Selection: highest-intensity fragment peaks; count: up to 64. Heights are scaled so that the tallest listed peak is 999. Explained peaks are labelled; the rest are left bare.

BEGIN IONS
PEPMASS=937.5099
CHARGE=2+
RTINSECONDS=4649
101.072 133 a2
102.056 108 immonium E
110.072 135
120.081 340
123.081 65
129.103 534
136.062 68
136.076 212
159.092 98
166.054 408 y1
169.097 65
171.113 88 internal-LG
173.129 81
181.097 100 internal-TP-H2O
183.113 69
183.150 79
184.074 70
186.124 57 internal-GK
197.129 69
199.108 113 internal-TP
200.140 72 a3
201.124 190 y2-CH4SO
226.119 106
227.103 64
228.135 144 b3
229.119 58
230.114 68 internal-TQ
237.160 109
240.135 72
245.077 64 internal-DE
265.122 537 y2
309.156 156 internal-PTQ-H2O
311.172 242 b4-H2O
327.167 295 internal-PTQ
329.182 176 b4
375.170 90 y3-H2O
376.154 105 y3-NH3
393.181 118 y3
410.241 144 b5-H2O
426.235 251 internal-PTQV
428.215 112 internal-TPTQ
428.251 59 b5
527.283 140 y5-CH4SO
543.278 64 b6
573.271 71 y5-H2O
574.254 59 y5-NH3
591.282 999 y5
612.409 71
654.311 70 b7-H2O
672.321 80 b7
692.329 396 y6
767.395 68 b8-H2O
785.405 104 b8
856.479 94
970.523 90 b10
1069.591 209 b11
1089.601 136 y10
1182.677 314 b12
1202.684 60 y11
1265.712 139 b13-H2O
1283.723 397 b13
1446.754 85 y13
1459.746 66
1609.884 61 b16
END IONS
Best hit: AGVTVDELGKVLTPTQVM(+15.99) (99%)
Mods: oxidation on M18
Formula: C81H140N20O28S
Theoretical neutral mass: 1872.9867 Da
Intensity explained: 74%
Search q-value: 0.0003
From protein: Phosphatidylethanolamine-binding protein 1 (Pebp1, P70296)
Location: 30-47
Precursor neutral mass: 1873.005 Da

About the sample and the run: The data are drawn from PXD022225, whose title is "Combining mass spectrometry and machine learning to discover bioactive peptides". Taxon: Mus musculus. Keep in mind that nobody digested this sample with a protease before measuring it. The fragmentation method was HCD.